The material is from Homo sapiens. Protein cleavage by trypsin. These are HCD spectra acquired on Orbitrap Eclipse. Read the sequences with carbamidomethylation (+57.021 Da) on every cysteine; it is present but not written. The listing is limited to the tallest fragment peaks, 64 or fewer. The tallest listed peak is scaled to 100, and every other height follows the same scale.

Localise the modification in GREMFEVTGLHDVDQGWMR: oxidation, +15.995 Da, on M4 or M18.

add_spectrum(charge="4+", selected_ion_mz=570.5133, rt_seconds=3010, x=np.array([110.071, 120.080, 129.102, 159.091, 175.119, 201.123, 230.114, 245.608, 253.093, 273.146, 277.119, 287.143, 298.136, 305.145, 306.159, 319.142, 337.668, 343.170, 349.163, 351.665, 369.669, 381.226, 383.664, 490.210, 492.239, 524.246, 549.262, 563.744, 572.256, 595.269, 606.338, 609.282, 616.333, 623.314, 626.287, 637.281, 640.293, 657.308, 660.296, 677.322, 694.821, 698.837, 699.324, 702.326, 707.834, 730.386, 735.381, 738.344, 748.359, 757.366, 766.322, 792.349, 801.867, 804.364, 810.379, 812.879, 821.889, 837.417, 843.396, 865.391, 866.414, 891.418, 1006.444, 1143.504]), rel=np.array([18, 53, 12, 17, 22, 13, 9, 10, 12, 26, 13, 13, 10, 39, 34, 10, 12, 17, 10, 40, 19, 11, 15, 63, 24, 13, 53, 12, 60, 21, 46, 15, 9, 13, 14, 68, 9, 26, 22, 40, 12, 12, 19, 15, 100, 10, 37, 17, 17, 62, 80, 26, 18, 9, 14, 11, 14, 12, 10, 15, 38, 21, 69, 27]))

M4, not M18, is consistent with y12++ at 707.834, b6+ at 766.322 and y8+ at 1006.444. Site = M4; peptide = GREM[+15.9949]FEVTGLHDVDQGWMR.

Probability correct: 99%
Peak identities: 110.071 is imm. H, 120.080 is imm. F, 159.091 is imm. W, 175.119 is y1+, 201.123 is internal VT, 245.608 is b4++, 253.093 is internal HD, 277.119 is internal FE, 306.159 is y2+, 319.142 is b5++, 343.170 is b3+, 383.664 is b6++, 490.210 is b4+, 492.239 is y3+, 549.262 is y4+, 563.744 is y9-NH3++, 572.256 is y9++, 609.282 is a5+, 637.281 is b5+, 657.308 is y11++, 660.296 is y5-NH3+, 677.322 is y5+, 694.821 is b12++, 699.324 is y12-NH3++, 702.326 is b6-CH4SO+, 707.834 is y12++, 748.359 is y13-H2O++, 757.366 is y13++, 766.322 is b6+, 792.349 is y6+, 801.867 is b14++, 812.879 is y14-H2O++, 821.889 is y14++, 865.391 is b7+, 891.418 is y7+, 1006.444 is y8+, 1143.504 is y9+